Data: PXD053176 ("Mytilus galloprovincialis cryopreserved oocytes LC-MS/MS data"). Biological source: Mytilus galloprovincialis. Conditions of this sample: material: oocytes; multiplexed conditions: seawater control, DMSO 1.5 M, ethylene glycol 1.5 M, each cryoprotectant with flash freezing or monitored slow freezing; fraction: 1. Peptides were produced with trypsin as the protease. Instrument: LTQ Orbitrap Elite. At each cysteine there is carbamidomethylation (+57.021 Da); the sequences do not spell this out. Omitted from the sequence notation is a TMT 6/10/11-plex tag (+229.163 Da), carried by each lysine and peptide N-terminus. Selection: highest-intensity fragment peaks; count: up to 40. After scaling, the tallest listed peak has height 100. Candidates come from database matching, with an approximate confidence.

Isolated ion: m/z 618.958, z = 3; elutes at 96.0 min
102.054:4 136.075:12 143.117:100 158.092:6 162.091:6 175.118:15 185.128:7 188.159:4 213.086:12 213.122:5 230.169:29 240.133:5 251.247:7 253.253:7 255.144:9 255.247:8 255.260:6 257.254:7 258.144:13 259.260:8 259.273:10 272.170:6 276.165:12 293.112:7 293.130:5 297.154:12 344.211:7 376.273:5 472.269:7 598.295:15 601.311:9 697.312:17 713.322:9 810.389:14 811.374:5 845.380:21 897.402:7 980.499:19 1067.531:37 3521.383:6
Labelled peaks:
* 175.12 = y1+ +R
* 272.17 = y2+ +P
* 598.30 = y4+ +YY
* 713.32 = y5+ +D
* 897.40 = y7+ +SP
* 344.21 = b1+ +N
* 472.27 = b2+ +Q
* 601.31 = b3+ +E
* 845.38 = b5+ +ED
* 158.09 = y1-NH3+
* 255.14 = y2-NH3+
* 102.05 = immonium E
* 136.08 = immonium Y
* 230.17 = cleaved tag
Top hit: NQEEDISPDYYPR
Assignment confidence: 0.99
Modifications: only the fixed ones; Explained intensity: 31%; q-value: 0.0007; Source protein: Na(+)/H(+) exchange regulatory cofactor NHE-RF1 (MGAL_10B090183, A0A8B6EU84); Position in protein: 323-335; Taxon: Mytilus galloprovincialis; Neutral mass: 1853.852 Da